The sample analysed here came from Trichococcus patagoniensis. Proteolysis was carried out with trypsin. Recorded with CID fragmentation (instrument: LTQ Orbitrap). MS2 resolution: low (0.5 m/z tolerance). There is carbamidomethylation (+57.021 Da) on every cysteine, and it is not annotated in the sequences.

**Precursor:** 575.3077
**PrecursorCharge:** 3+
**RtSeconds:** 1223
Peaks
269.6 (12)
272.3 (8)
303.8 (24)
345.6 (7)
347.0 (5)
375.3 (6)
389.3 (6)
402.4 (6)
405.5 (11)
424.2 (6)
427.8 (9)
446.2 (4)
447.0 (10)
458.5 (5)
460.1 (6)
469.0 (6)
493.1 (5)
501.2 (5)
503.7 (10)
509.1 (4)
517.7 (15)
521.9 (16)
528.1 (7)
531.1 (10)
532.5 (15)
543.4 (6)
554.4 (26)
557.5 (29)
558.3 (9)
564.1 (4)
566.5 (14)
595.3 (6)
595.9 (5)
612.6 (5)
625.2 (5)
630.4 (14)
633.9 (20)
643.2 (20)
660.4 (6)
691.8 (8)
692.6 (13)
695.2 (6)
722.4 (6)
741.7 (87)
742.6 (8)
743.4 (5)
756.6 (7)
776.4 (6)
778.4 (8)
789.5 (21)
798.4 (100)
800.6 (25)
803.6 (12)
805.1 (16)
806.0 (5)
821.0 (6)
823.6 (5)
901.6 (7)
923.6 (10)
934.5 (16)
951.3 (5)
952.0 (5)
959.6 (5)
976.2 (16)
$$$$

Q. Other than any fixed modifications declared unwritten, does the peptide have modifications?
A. No reportable modification.

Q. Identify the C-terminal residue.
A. Lysine (K).

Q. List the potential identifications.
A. KLSEYAMQLQEKQK (confidence 0.99)

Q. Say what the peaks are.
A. y4 (532.5) | y5 +Q (660.4) | y7 +QL (901.6) | y10(2+) +YAM (633.9) | y12(2+) +SE (741.7) | y13(2+) +L (798.4) | b7 (823.6) | b8 +Q (951.3) | b13(2+) or y13-H2O(2+) (789.5)

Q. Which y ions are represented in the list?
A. y4, y5, y7, y10, y12 and y13.

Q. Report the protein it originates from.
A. Small ribosomal subunit protein uS4 (rpsD, A0A2T5IR70), residues 43 to 56.